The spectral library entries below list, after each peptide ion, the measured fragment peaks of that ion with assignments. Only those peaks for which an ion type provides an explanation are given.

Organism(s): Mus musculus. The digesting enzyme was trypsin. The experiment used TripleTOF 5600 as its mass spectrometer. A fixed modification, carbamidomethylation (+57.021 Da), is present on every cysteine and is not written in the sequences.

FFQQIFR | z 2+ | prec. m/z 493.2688
120.078 78 imm(F)
267.147 50 a(2)
295.145 20 b(2)
305.163 14 y(2)-NH3
322.187 19 y(2)
346.201 5 y(5)^2
419.736 5 y(6)^2
435.275 25 y(3)
546.315 8 y(4)-NH3
563.339 34 y(4)
674.352 15 y(5)-NH3
691.398 100 y(5)
838.458 23 y(6)
985.540 50 precursor
P(correct): 99%

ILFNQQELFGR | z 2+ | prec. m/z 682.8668
120.078 6 imm(F)
199.184 7 a(2)
227.176 6 b(2)
232.141 5 y(2)
374.243 4 b(3)
379.214 11 y(3)
492.291 14 y(4)
621.330 9 y(5)
674.354 4 precursor-NH3^2
749.400 18 y(6)
859.446 4 y(7)-H2O
877.453 7 y(7)
991.505 24 y(8)
1121.551 9 y(9)-NH3
1133.579 4 b(9)
1138.560 15 y(9)
1251.636 6 y(10)
1364.739 100 precursor
P(correct): 99%

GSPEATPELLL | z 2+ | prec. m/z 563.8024
117.064 10 a(2)
199.110 15 TP internal
227.103 66 PE internal
245.187 37 y(2)
340.186 39 PEL internal
442.200 21 b(5)
525.228 24 b(6)-H2O
543.238 66 b(6)
555.289 11 precursor-NH3^2
584.362 100 y(5)
685.422 28 y(6)
756.450 19 y(7)
769.334 10 b(8)
864.412 31 b(9)-H2O
882.430 49 b(9)
977.510 16 b(10)-H2O
995.523 27 b(10)
P(correct): 99%

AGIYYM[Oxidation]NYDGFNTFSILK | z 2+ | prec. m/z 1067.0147
242.153 23 b(3)
260.198 25 y(2)
377.218 17 a(4)
405.213 17 b(4)
460.317 29 y(4)
540.286 11 a(5)
568.284 23 b(5)
607.391 16 y(5)
708.431 20 y(6)
715.318 19 b(6)
822.484 37 y(7)
829.357 12 b(7)
946.438 24 y(15)^2
969.537 13 y(8)
975.396 13 b(8)-NH3
992.425 14 b(8)
1026.556 40 y(9)
1107.446 17 b(9)
1141.593 100 y(10)
1304.666 29 y(11)
1418.701 36 y(12)
1501.736 14 y(13)-CH4SO
1565.731 45 y(13)
1728.797 23 y(14)
P(correct): 99%

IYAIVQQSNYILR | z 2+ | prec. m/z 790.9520
175.119 8 y(1)
249.158 30 a(2)
277.153 32 b(2)
348.196 28 b(3)
433.281 14 a(4)
447.263 20 YAIV internal
461.268 13 b(4)
560.346 10 b(5)
893.483 53 y(7)
1004.506 12 y(8)-NH3
1021.539 22 y(8)
1120.623 74 y(9)
1233.697 24 y(10)
1293.687 8 b(11)
1304.744 26 y(11)
1580.887 100 precursor
P(correct): 90%